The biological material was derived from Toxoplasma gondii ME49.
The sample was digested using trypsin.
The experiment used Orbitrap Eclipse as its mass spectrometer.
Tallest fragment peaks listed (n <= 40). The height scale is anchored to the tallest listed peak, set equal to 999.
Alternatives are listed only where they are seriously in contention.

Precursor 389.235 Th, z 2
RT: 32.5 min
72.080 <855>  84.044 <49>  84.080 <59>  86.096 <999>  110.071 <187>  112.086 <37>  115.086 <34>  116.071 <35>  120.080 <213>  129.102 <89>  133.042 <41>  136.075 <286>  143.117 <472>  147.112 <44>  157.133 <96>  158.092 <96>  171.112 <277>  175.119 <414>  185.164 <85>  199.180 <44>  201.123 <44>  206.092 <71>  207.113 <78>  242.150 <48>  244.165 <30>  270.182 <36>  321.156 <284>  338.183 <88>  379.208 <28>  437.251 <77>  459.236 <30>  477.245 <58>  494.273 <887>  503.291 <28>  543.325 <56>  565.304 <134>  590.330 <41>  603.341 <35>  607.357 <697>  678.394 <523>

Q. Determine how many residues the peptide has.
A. 7 amino acid residues.

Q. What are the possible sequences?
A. {"VAIGVYR": "99%"}

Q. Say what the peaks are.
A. 72.080 V immonium; 86.096 L/I immonium; 112.086 R-NH3 immonium; 136.075 Y immonium; 143.117 a2; 158.092 y1-NH3; 171.112 b2; 175.119 y1; 242.150 int. AIG; 270.182 int. IGV; 321.156 y2-NH3; 338.183 y2; 437.251 y3; 477.245 y4-NH3; 494.273 y4; 590.330 y5-NH3; 607.357 y5; 678.394 y6

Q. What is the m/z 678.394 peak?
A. The peak at m/z 678.394 is y6: the last 6 residues (AIGVYR), charge 1+.